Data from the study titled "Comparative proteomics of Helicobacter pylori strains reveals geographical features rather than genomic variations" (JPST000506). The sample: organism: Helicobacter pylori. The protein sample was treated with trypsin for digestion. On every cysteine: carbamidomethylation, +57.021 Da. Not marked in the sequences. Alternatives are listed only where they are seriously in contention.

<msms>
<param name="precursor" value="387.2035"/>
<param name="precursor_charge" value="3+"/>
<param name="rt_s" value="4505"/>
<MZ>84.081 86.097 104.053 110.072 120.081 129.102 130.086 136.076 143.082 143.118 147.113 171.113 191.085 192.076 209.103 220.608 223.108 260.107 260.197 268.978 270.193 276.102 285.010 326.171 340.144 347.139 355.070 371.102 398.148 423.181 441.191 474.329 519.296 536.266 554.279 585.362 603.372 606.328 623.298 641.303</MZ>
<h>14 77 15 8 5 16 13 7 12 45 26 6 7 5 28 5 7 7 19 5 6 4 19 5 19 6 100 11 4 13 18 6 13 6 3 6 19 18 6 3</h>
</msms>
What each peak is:
147.11	y1
260.20	y2
519.30	y5
606.33	y6
209.10	b2
340.14	b3
441.19	b4
554.28	b5
641.30	b6
129.10	y1-H2O
130.09	y1-NH3
423.18	b4-H2O
536.27	b5-H2O
623.30	b6-H2O
260.11	MGA internal
276.10	SMG internal
347.14	SMGA internal
84.08	imm(K-NH3)
86.10	imm(L/I)
104.05	imm(M)
110.07	imm(H)
Top candidate: AHMTISMGAIK
Match confidence: 0.99
Precursor error: -0.2 ppm; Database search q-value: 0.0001; Measured neutral mass: 1158.589 Da